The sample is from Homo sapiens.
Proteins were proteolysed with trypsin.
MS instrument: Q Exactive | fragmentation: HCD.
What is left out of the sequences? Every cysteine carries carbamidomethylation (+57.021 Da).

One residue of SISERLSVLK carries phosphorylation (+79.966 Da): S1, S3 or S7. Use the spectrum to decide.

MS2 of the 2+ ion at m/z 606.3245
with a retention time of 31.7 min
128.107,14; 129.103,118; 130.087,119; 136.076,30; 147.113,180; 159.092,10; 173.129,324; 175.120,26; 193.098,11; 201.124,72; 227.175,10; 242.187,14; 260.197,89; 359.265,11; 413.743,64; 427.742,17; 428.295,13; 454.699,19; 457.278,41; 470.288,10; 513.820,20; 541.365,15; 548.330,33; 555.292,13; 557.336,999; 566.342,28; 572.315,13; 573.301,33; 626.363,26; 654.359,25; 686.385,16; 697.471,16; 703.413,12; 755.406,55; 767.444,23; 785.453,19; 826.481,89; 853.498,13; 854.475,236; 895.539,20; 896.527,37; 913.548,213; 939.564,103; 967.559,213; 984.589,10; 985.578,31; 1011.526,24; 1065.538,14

S7 bears the modification, and the peptide is SISERLS(ph)VLK. Agreement with b5 at 573.301 and b6 at 686.385 is found for S7 but not for S3. The evidence from b2 at 201.124, b5 at 573.301 and y8 at 1011.526 fits S7 and not S1.

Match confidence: 0.99
Peaks accounted for: 147.113 = y1, 260.197 = y2, 359.265 = y3, 1011.526 = y8, 201.124 = b2, 573.301 = b5, 686.385 = b6, 1065.538 = b9, 129.103 = y1-H2O, 130.087 = y1-NH3, 242.187 = y2-H2O, 697.471 = y6-H3PO4, 913.548 = y8-H3PO4, 457.278 = y8-H3PO4 2+, 513.820 = y9-H3PO4 2+, 555.292 = b5-H2O, 755.406 = b7-H3PO4, 854.475 = b8-H3PO4, 427.742 = b8-H3PO4 2+, 967.559 = b9-H3PO4, 173.129 = a2, 557.336 = parent-H3PO4 2+